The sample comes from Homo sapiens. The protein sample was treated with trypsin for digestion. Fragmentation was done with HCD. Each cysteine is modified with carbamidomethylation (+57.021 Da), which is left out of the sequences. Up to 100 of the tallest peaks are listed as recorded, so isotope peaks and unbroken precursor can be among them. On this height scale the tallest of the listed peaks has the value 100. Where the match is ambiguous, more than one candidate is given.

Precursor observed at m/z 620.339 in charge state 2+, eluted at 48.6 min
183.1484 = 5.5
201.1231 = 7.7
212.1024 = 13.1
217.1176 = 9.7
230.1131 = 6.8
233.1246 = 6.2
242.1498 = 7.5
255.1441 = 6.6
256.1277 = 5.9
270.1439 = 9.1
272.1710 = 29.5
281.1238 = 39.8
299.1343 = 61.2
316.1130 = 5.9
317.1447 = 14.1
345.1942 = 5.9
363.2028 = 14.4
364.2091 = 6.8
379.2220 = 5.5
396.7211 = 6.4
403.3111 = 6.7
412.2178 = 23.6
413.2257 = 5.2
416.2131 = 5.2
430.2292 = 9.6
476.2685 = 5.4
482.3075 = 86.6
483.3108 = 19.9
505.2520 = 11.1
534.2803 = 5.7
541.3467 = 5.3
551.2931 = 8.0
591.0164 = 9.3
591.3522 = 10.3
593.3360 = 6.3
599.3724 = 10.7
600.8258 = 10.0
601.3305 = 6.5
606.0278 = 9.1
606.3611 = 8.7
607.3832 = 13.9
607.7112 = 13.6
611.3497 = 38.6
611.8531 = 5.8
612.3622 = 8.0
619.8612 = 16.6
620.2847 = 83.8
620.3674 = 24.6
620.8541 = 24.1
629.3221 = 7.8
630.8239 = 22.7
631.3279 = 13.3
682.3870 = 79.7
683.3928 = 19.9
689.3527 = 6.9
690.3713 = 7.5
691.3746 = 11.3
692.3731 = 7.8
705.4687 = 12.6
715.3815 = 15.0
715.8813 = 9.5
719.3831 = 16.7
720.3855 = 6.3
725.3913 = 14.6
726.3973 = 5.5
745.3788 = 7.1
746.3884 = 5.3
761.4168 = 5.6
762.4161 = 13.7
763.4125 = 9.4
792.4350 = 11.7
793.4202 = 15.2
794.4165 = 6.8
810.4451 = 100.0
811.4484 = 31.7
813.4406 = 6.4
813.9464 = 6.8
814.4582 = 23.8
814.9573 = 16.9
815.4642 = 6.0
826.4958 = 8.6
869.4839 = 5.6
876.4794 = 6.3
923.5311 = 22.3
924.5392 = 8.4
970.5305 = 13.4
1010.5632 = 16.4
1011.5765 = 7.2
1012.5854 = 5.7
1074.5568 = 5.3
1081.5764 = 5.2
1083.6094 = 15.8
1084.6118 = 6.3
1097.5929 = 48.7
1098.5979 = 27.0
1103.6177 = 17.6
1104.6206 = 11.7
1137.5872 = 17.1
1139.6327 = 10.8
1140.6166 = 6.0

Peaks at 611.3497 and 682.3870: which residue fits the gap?
Between the peaks lies a gap of 71.0373, matching alanine (A), for which the residue mass is 71.0371.

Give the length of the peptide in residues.
The peptide has 11 residues.

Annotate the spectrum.
272.1710 is y(2) +PR | 482.3075 is y(4) +PL | 611.3497 is y(5) +E | 682.3870 is y(6) +A | 810.4451 is y(7) +Q | 923.5311 is y(8) +L | 1010.5632 is y(9) +S | 1097.5929 is y(10) +S | 230.1131 is b(2) +[+43.0058]-VS | 317.1447 is b(3) +S | 430.2292 is b(4) +L | 629.3221 is b(6) +QA | 255.1441 is y(2)-NH3 | 593.3360 is y(5)-H2O | 792.4350 is y(7)-H2O | 793.4202 is y(7)-NH3 | 396.7211 is y(7)-H2O²⁺ | 212.1024 is b(2)-H2O | 299.1343 is b(3)-H2O | 412.2178 is b(4)-H2O | 601.3305 is a(6) | 201.1231 is int. SL | 242.1498 is int. LQ | 416.2131 is int. SSLQ | 483.3108 is y(4) 13C | 683.3928 is y(6) 13C | 794.4165 is y(7)-NH3 13C | 811.4484 is y(7) 13C | 924.5392 is y(8) 13C | 1098.5979 is y(10) 13C

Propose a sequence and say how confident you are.
[+43.0058]-VSSLQAEPLPR
Certainty: 99%

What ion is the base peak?
The m/z 810.4451 peak is y(7), meaning the last 7 residues (QAEPLPR), charge 1+.

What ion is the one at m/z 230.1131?
m/z 230.1131 is labelled b(2), which refers to the first 2 residues (VS), charge 1+.